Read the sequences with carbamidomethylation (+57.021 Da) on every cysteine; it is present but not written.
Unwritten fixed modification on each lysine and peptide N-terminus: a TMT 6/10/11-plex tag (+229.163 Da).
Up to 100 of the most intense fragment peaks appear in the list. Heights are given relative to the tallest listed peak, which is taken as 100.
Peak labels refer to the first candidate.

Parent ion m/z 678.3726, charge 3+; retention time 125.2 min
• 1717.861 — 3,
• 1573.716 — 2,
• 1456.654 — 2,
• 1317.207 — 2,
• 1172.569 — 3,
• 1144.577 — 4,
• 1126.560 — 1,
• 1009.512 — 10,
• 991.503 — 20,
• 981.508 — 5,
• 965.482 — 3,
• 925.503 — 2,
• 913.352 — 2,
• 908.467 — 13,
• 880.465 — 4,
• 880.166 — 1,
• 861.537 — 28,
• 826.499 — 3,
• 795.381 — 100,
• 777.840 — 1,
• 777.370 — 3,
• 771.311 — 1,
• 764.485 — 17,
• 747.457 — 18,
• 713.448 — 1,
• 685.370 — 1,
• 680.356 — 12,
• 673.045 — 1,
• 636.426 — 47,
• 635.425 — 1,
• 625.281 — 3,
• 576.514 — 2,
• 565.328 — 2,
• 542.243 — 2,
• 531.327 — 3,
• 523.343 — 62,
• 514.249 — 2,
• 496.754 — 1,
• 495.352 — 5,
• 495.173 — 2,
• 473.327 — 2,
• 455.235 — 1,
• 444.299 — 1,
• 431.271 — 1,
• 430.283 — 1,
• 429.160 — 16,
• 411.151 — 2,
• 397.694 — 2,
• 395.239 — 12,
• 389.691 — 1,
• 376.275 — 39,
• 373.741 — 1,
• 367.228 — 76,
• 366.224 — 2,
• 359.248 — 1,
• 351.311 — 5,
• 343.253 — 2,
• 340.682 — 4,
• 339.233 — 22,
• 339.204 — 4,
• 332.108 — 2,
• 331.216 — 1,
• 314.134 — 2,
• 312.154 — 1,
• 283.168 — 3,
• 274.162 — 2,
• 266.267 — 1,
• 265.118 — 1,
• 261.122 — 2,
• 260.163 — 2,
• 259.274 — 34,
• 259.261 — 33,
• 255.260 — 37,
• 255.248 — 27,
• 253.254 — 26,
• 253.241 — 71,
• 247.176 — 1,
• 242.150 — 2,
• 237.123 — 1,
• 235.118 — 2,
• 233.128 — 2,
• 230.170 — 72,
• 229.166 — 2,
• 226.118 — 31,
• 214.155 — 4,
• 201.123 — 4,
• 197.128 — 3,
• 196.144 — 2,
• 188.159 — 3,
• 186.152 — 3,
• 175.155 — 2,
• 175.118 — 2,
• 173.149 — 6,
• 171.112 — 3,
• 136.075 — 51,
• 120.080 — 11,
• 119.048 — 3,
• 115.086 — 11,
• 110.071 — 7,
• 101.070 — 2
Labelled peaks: 376.275 y1; 523.343 y2; 636.426 y3; 764.485 y4; 861.537 y5; 431.271 y5(2+); 367.228 b1; 565.328 b3; 283.168 b3(2+); 680.356 b4; 340.682 b4(2+); 795.381 b5; 908.467 b6; 1009.512 b7; 1172.569 b8; 359.248 y1-NH3; 747.457 y4-NH3; 274.162 b3-H2O(2+); 777.370 b5-H2O; 991.503 b7-H2O; 339.233 a1; 880.465 a6; 1144.577 a8; 214.155 internal QL-CO; 226.118 internal PQ; 233.128 internal YP-CO; 237.123 internal TY-CO; 242.150 internal QL; 261.122 internal YP; 265.118 internal TY; 314.134 internal PTD; 332.108 internal TDD; 339.204 internal PQL; 429.160 internal PTDD; 542.243 internal PTDDL; 101.070 imm(Q); 110.071 imm(H); 120.080 imm(F); 136.075 imm(Y); 230.170 cleaved tag
Rank 1: HPTDDLTYPQLFK 99%
Modified residues: only the fixed ones
Calculated mass: 2032.1035 Da
Precursor mass error: -3.7 ppm
Bonds covered: 11 of 12
Protein: Solute carrier family 25 (Mitochondrial carnitine/acylcarnitine transporter), member 20/29 (MGAL_10B029202, A0A8B6DIR2)
Residues: 100-112
Observed mass: 2032.096 Da

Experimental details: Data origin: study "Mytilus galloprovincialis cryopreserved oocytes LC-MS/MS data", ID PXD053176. The analysed material came from Mytilus galloprovincialis. Experimental condition: material: oocytes; multiplexed conditions: seawater control, DMSO 1.5 M, ethylene glycol 1.5 M, each cryoprotectant with flash freezing or monitored slow freezing; fraction: 5. Enzyme: trypsin. Acquisition instrument: LTQ Orbitrap Elite.